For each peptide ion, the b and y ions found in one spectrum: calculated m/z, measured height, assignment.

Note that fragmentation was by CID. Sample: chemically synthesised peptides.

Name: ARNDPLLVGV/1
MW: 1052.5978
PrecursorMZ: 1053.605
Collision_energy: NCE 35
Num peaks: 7
342.188 4 b3
457.215 100 b4
597.397 2 y6
667.352 2 b6
780.436 5 b7
879.505 6 b8
936.526 9 b9

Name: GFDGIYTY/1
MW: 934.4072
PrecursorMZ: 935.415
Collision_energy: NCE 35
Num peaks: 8
320.124 3 b3
377.146 3 b4
446.192 9 y3
490.230 38 b5
616.298 2 y5
653.293 50 b6
731.325 6 y6
754.341 100 b7

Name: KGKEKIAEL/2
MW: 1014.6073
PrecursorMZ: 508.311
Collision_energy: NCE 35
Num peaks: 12
314.219 5 b3
378.242 10 b7 2+
415.753 10 y7 2+
443.261 100 b4
444.263 14 y8 2+
571.356 86 b5
573.361 14 y5
684.440 19 b6
702.403 10 y6
755.477 24 b7
830.498 10 y7
887.520 48 y8

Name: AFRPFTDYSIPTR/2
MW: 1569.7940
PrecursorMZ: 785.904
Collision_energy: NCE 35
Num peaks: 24
373.219 7 y3
375.214 13 b3
472.267 1 b4
486.303 2 y4
543.256 1 b9 2+
573.336 11 y5
598.801 1 y10 2+
599.798 3 b10 2+
619.335 1 b5
676.852 4 y11 2+
698.848 2 b12 2+
720.383 2 b6
736.399 100 y6
750.386 3 y12 2+
835.410 95 b7
851.426 4 y7
952.473 4 y8
998.473 5 b8
1085.505 7 b9
1099.542 4 y9
1196.595 59 y10
1198.589 22 b10
1352.696 1 y11
1396.690 6 b12

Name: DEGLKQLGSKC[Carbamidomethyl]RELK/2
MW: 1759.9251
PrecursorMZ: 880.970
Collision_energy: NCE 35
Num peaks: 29
302.098 9 b3
415.182 6 b4
528.788 1 b10 2+
543.277 4 b5
545.341 5 y4
609.835 6 y10 2+
671.336 11 b6
673.882 13 y11 2+
686.854 8 b12 2+
705.371 14 y5
730.424 5 y12 2+
751.375 31 b13 2+
758.935 75 y13 2+
784.420 14 b7
807.917 78 b14 2+
823.456 100 y14 2+
833.466 8 y6
841.441 10 b8
920.498 8 y7
928.473 2 b9
977.520 41 y8
1056.568 7 b10
1090.604 33 y9
1216.599 2 b11
1218.662 34 y10
1346.757 5 y11
1372.700 2 b12
1501.743 2 b13
1614.827 2 b14

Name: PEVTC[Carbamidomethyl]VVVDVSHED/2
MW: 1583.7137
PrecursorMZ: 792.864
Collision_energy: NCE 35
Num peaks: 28
227.103 7 b2
326.171 20 b3
400.146 16 y3
427.219 14 b4
450.209 2 y8 2+
487.178 24 y4
586.247 27 y5
587.249 18 b5
630.282 3 y11 2+
661.824 5 b12 2+
679.816 10 y12 2+
686.318 33 b6
701.274 86 y6
726.345 100 b13 2+
744.338 15 y13 2+
785.386 4 b7
800.342 25 y7
884.455 44 b8
899.411 50 y8
998.479 28 y9
999.482 42 b9
1098.550 29 b10
1158.510 29 y10
1185.582 12 b11
1259.557 41 y11
1322.641 3 b12
1358.626 19 y12
1487.668 1 y13

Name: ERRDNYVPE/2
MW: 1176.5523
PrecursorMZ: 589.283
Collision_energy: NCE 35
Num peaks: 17
245.113 41 y2
279.143 7 b4 2+
286.151 2 b2
336.165 8 b5 2+
344.182 3 y3
417.696 37 b6 2+
442.252 4 b3
446.712 1 y7 2+
467.230 100 b7 2+
507.245 3 y4
515.757 13 b8 2+
524.762 99 y8 2+
557.279 11 b4
671.322 4 b5
834.385 3 b6
892.416 4 y7
933.454 11 b7

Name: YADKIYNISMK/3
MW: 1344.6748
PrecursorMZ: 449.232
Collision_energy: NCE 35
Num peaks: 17
147.113 3 y1
235.108 11 b2
278.153 2 y2
365.185 14 y3
377.692 1 b6 2+
378.191 4 y6 2+
434.733 12 y7 2+
478.230 10 b4
491.256 2 b8 2+
498.781 4 y8 2+
534.772 2 b9 2+
556.294 60 y9 2+
592.312 100 y5
600.292 1 b10 2+
754.377 2 b6
755.376 6 y6
868.460 8 y7